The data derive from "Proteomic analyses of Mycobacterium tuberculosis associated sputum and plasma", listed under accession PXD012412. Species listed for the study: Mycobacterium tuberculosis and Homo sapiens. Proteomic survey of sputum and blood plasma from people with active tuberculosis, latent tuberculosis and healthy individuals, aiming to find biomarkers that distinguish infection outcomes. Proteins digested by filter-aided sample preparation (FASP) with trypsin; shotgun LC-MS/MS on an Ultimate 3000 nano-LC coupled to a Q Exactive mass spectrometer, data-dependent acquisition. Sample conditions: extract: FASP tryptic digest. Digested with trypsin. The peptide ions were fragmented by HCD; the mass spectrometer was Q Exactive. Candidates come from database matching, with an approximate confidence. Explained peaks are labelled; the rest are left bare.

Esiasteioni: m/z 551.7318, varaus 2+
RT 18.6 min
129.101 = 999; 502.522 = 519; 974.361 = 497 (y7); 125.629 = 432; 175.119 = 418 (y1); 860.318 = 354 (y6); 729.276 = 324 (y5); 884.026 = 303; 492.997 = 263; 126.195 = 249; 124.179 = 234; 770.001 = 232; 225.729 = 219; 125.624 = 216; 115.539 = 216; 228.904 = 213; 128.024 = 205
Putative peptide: KNMAC[+57.0215]YC[+57.0215]R (0.99)
PTMs: carbamidomethylation on C5 and carbamidomethylation on C7; Theoretical neutral mass: 1101.4518 Da; Error: -2.5 ppm; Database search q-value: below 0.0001; Protein's organism: Homo sapiens; Measured neutral mass: 1101.449 Da